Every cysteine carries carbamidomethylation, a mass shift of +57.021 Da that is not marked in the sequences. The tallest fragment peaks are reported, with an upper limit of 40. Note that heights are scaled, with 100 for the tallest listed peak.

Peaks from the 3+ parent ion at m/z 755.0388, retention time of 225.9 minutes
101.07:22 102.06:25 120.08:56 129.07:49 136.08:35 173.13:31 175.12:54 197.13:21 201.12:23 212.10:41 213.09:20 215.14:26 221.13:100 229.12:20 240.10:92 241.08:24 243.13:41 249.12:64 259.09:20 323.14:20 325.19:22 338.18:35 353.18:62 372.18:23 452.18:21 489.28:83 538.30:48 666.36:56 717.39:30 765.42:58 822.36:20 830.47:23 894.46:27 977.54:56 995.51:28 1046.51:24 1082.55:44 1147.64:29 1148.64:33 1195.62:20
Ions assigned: immonium Q (101.07); immonium E (102.06); immonium Y (136.08); internal TV-CO (173.13); y1+ (175.12); internal TV (201.12); a2+ (212.10); internal LE-CO (215.14); internal VE (229.12); b2+ (240.10); internal EE-H2O (241.08); internal LE (243.13); internal EE (259.09); a3+ (325.19); y2+ (338.18); b3+ (353.18); internal LEE (372.18); y4+ (538.30); y5+ (666.36); y6+ (765.42); b7-H2O+ (822.36); y7+ (894.46); y8+ (995.51); y9+ (1082.55); y10+ (1195.62)
Proposed peptide: [Gln->pyro-Glu]-QQLEEQTVELSTEVQSLYR - 99%
Mods: cyclisation to pyroglutamate on the N-terminus; Theoretical neutral mass: 2262.1016 Da; Error: -3.1 ppm; Matched intensity: 59%; From protein: DNA repair protein RAD50 (RAD50, Q92878)

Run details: Taxon: Homo sapiens. Recorded for this sample: strain: primary human umbilical vein endothelial cells (HUVEC); material: cells; extract: nuclear protein fraction; treatment: untreated control; method: Q Exactive, data-dependent label-free. Cleaved with trypsin. Dissociation method: HCD.